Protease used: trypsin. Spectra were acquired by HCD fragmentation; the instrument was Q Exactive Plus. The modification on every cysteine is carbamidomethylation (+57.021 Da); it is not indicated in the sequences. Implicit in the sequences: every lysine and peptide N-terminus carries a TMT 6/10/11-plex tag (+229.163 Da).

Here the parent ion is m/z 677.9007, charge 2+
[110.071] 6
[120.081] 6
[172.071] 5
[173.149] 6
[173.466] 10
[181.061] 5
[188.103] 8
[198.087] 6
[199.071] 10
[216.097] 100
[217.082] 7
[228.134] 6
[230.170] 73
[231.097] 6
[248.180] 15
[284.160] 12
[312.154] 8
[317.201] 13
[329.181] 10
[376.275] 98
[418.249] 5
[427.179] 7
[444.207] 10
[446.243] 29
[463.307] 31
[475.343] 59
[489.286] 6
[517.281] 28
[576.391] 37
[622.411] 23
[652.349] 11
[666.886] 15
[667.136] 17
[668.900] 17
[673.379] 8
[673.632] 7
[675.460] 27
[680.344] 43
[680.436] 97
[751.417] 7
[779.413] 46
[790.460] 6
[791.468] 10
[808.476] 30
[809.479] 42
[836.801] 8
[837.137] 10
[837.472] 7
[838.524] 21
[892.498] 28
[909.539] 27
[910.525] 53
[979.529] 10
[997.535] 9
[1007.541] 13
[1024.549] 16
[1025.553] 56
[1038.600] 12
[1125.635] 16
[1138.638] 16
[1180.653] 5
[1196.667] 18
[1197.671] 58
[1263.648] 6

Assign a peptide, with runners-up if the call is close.
SEAYVLSK
How sure: 99%

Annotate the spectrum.
230.17	intact tag
317.20	b1
376.28	y1
418.25	a2
446.24	b2
463.31	y2
489.29	a3
517.28	b3
576.39	y3
652.35	a4
668.90	p-H2O(2+)
675.46	y4
680.34	b4
751.42	a5
779.41	b5
838.52	y5
892.50	b6
979.53	b7
1038.60	y7

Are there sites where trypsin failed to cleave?
No site was missed.

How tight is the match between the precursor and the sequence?
The error is -3.0 ppm, given a calculated m/z of 677.9028.